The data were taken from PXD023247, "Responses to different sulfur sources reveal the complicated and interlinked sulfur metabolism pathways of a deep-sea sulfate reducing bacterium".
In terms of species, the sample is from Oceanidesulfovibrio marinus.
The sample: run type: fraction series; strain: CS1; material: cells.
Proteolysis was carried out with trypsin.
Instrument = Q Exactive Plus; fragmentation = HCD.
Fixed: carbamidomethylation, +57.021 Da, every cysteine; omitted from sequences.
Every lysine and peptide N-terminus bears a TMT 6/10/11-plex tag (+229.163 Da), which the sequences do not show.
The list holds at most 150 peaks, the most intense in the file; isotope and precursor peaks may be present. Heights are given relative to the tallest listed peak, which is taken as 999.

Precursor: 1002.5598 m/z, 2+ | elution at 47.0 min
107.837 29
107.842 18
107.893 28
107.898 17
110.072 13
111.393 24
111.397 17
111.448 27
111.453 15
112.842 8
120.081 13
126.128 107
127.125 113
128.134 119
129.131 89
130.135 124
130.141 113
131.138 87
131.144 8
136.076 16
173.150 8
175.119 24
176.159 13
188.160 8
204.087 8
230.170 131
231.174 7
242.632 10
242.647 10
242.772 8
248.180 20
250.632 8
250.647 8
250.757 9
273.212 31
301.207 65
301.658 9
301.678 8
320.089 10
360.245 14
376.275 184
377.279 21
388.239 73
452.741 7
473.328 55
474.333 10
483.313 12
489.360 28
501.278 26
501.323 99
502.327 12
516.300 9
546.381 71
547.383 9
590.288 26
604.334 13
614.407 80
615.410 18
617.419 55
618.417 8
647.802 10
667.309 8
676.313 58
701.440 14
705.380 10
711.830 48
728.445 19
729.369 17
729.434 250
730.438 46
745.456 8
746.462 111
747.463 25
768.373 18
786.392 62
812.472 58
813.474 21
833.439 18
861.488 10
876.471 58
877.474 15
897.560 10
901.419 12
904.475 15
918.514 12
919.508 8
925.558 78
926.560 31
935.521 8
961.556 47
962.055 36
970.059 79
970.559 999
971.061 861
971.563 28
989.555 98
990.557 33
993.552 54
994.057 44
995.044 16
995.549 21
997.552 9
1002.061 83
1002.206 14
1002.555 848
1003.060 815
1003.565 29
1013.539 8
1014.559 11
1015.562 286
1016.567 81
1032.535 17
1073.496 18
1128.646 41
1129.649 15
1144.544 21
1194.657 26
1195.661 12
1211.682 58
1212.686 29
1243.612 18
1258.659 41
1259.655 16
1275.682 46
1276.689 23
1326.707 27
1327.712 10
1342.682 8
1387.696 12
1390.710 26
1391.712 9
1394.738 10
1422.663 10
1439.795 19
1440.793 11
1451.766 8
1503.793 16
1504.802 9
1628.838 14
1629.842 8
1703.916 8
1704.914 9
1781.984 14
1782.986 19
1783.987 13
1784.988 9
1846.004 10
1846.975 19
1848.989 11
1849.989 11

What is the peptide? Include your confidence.
ASILDM[+15.9949]LPGDEAGIK
Conf.: near certain
Other possibilities: none

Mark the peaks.
tag reporter = 126.128, tag reporter = 127.125, tag reporter = 128.134, tag reporter = 129.131, tag reporter = 130.135, tag reporter = 130.141, tag reporter = 131.138, tag reporter = 131.144, cleaved tag = 230.170, cleaved tag 13C = 231.174, a1 = 273.212, b1 = 301.207, a2 = 360.245, y1 = 376.275, y1 13C = 377.279, b2 = 388.239, a3 = 473.328, a3 13C = 474.333, b3-H2O = 483.313, y2 = 489.360, b3 = 501.323, b3 13C = 502.327, y3 = 546.381, y3 13C = 547.383, b4 = 614.407, b4 13C = 615.410, y4 = 617.419, y4 13C = 618.417, a5 = 701.440, y5-H2O = 728.445, b5 = 729.434, b5 13C = 730.438, y5 = 746.462, y5 13C = 747.463, b6-CH4SO = 812.472, b6-CH4SO 13C = 813.474, y6 = 861.488, b6 = 876.471, b6 13C = 877.474, y7 = 918.514, b7-CH4SO = 925.558, b7-CH4SO 13C = 926.560, a7 = 961.556, precursor-CH4SO(2+) = 970.559, precursor-CH4SO(2+) 13C = 971.061, precursor-CH4SO(2+) 13C2 = 971.563, b7 = 989.555, b7 13C = 990.557, precursor-H2O(2+) = 993.552, precursor-H2O(2+) 13C = 994.057, y8-H2O = 997.552, precursor(2+) = 1002.555, precursor(2+) 13C = 1003.060, precursor(2+) 13C2 = 1003.565, y8 = 1015.562, y8 13C = 1016.567, y9 = 1128.646, y9 13C = 1129.649, b10-CH4SO = 1194.657, b10-CH4SO 13C = 1195.661, y10-CH4SO = 1211.682, y10-CH4SO 13C = 1212.686, b10 = 1258.659, b10 13C = 1259.655, y10 = 1275.682, y10 13C = 1276.689, y11-CH4SO = 1326.707, y11-CH4SO 13C = 1327.712, b11 = 1387.696, y11 = 1390.710, y11 13C = 1391.712, b12-CH4SO = 1394.738, y12-CH4SO = 1439.795, y12-CH4SO 13C = 1440.793, b13-CH4SO = 1451.766, y12 = 1503.793, y12 13C = 1504.802, b14 = 1628.838, b14 13C = 1629.842, y14 = 1703.916, y14 13C = 1704.914

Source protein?
Peptide chain release factor 2 (prfB, A0A6P1ZCF1), residues 163 to 177.

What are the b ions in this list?
b1, b2, b3, b4, b5, b6, b7, b10, b11 and b14.

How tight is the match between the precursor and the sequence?
The calculated value is m/z 1002.5580, and the resulting error is +1.8 ppm.